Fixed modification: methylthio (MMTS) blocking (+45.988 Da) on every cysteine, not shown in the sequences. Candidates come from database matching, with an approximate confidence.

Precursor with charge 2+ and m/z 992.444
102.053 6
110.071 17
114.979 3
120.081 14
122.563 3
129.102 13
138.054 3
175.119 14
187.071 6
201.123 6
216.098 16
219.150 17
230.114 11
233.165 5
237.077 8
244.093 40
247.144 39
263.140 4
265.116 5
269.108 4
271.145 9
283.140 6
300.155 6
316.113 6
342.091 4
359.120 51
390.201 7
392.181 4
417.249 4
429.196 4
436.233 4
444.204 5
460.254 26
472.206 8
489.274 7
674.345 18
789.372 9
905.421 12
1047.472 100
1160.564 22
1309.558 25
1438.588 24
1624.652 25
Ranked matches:
#1 VFIGEECIGGGSDVDGLDR | 99%
Chemical formula: C82H130N22O31S2
Calculated mass: 1982.8714 Da
Matched intensity: 58%
Order taken from the database: V1-F2, G9-S12, V14-D15, G16-D18
Fragment assignments:
175.12	y1
460.25	y4
674.35	y6
789.37	y7
1047.47	y11
1160.56	y12
1309.56	y13
1438.59	y14
1624.65	y16
247.14	b2
417.25	b4
219.15	a2
187.07	internal GE
300.16	internal IGE
316.11	internal GEE
429.20	internal IGEE
120.08	immonium F

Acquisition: Species of origin: Acipenser baerii. Proteolytic enzyme: trypsin. Spectra from Orbitrap Exploris 480.